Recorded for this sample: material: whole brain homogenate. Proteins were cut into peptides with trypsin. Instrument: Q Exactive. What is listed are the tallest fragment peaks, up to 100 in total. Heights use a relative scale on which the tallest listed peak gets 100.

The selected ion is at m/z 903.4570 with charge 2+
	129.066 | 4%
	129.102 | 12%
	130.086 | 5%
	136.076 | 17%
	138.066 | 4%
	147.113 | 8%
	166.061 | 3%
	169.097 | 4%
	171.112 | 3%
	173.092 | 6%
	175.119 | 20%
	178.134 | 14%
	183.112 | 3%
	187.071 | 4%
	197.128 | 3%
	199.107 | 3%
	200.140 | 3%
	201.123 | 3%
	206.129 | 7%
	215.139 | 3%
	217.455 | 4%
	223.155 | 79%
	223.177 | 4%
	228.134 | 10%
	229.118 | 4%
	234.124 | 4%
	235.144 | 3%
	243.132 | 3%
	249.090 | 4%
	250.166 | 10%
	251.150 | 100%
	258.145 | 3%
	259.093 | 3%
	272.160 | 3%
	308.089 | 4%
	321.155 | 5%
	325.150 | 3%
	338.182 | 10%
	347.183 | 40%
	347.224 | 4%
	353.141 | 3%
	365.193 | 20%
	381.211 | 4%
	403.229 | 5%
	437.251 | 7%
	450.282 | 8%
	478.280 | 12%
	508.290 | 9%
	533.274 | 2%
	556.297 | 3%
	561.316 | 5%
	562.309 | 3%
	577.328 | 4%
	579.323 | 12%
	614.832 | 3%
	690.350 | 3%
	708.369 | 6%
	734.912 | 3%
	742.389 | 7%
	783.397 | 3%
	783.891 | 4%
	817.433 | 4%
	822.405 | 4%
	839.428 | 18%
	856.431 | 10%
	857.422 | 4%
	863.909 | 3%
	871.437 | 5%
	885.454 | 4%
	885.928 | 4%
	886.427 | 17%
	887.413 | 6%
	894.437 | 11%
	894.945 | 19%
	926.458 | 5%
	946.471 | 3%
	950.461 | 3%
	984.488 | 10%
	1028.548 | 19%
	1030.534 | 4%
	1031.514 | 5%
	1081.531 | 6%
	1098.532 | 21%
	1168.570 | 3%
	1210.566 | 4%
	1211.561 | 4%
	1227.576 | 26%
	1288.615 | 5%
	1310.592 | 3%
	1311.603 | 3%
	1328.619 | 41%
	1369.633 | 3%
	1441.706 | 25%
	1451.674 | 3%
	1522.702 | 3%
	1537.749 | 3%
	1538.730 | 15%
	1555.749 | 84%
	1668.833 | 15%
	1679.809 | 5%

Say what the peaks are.
Imm-Y = 136.08, int. AV = 171.11, y(1) = 175.12, int. LT-H2O = 197.13, int. LN-CO = 200.14, int. LT = 215.14, a(2) = 223.16, int. LN = 228.13, b(2) = 251.15, y(2)-NH3 = 321.16, y(2) = 338.18, b(3)-H2O = 347.18, b(3) = 365.19, y(3) = 437.25, a(4) = 450.28, b(4) = 478.28, y(4) = 508.29, b(5)-H2O = 561.32, b(5) = 579.32, b(6)-H2O = 690.35, b(6) = 708.37, y(6) = 742.39, b(7) = 822.41, y(7) = 856.43, p-H2O²⁺ = 894.44, p-NH3²⁺ = 894.95, b(8) = 950.46, y(8) = 984.49, y(9) = 1098.53, b(10) = 1227.58, y(11)-NH3 = 1311.60, y(11) = 1328.62, y(12) = 1441.71, y(13)-H2O = 1537.75, y(13)-NH3 = 1538.73, y(13) = 1555.75, y(14) = 1668.83

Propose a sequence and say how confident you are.
HLNLTENQNYAAVYR
Conf.: 0.90

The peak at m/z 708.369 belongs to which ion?
m/z 708.369 is labelled b(6), which refers to the first 6 residues (HLNLTE), charge 1+.

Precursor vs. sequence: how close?
The calculated m/z is 903.4501, so the error is +7.6 ppm.

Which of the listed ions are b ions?
b2, b3, b4, b5, b6, b7, b8 and b10.